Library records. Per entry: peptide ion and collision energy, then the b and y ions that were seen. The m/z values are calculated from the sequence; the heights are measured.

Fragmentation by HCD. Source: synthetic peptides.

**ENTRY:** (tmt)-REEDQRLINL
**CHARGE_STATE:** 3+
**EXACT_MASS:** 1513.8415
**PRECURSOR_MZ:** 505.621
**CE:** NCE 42
#m/z (Th),Intensity,Annotation
132.102,13,y1+
193.639,10,b1++
246.145,8,y2+
258.161,8,b2++
322.682,23,b3++
380.195,100,b4++
386.271,3,b1+
444.225,23,b5++
500.775,5,y8++
522.275,12,b6++
578.817,5,b7++
628.414,1,y5+
635.359,4,b8++
692.381,3,b9++
756.473,13,y6+
759.383,10,b4+
871.500,1,y7+
887.442,4,b5+
1129.585,1,y9+
$$$$

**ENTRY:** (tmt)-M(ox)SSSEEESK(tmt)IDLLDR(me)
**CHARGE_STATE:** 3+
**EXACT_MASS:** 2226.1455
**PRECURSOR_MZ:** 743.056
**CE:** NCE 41
#m/z (Th),Intensity,Annotation
189.135,100,y1+
304.162,5,y2+
377.206,3,b1+
417.246,4,y3+
464.238,1,b2+
530.330,47,y4+
551.270,1,b3+
558.353,3,y7++
601.869,9,y8++
645.357,8,y5+
666.390,5,y9++
730.912,4,y10++
758.441,6,y6+
767.344,1,b5+
795.433,3,y11++
838.949,4,y12++
849.419,2,b11++
882.465,10,y13++
925.981,7,y14++
1850.954,2,y14+
$$$$

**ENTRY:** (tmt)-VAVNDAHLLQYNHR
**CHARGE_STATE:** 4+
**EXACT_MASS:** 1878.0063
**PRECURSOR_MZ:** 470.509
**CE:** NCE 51
#m/z (Th),Intensity,Annotation
156.593,4,y2++
175.119,61,y1+
295.146,12,y4++
312.178,19,y2+
329.239,99,b1+
400.276,100,b2+
426.221,12,y3+
468.759,3,b7++
499.344,27,b3+
589.284,10,y4+
613.387,12,b4+
717.343,5,y5+
728.414,69,b5+
799.451,28,b6+
830.427,5,y6+
943.511,3,y7+
$$$$

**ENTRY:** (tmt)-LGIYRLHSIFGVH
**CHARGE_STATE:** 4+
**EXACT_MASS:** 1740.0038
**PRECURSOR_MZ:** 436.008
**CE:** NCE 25
#m/z (Th),Intensity,Annotation
156.077,71,y1+
230.121,4,y4++
255.145,4,y2+
286.663,3,y5++
312.167,17,y3+
330.179,3,y6++
343.254,1,b1+
361.561,25,b7+++
390.571,39,b8+++
400.276,13,b2+
416.766,12,b5++
428.266,8,b9+++
459.235,100,y4+
473.308,15,b6++
477.289,3,b10+++
496.296,9,b11+++
513.360,4,b3+
529.319,5,b12+++
541.837,83,b7++
572.319,20,y5+
585.353,73,b8++
614.833,5,y10++
641.895,19,b9++
659.351,5,y6+
699.886,3,y12++
715.430,1,b10++
743.940,24,b11++
$$$$